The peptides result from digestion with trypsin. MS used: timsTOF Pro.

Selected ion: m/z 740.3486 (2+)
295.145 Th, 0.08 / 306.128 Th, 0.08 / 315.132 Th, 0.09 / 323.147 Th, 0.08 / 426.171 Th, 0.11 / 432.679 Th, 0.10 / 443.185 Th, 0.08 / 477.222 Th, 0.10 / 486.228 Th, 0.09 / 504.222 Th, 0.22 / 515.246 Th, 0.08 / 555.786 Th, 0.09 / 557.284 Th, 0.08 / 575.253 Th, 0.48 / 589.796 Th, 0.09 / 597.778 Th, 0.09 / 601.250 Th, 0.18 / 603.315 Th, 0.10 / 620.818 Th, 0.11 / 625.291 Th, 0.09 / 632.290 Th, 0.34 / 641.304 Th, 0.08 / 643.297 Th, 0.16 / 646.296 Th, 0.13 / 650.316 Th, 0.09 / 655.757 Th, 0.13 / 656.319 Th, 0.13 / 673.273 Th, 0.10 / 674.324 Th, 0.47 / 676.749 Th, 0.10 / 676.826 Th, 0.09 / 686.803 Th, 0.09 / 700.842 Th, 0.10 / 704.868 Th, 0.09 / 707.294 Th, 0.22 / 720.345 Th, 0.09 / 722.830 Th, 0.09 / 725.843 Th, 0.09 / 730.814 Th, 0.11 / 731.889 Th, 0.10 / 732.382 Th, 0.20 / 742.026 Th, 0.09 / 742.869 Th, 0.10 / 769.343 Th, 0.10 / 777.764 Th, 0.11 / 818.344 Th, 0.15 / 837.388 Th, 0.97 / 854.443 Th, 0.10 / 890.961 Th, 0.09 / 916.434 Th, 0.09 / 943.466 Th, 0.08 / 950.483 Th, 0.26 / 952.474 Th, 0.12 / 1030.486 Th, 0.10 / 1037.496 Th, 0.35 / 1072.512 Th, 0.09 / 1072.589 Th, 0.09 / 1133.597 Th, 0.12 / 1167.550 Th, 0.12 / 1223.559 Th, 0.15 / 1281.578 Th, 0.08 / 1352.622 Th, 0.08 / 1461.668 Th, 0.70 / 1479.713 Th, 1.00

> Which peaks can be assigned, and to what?
y4 = 504.222; y5 +A = 575.253; y6 +V = 674.324; y7 +Y = 837.388; y8 +L = 950.483; y9 +S = 1037.496; y11 +GE = 1223.559; b6 = 443.185; b8 +SL = 643.297; y12-17^2+ = 632.290; b8-18 = 625.291; b12-18 = 1072.512; b14-17 = 1281.578; b14-17^2+ = 641.304; ANH internal = 323.147

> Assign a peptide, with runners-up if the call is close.
  GAAGGESLYVANHAY, 99%

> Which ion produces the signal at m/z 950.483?
Ion y8 is the peak at m/z 950.483: the last 8 residues (LYVANHAY), charge 1+.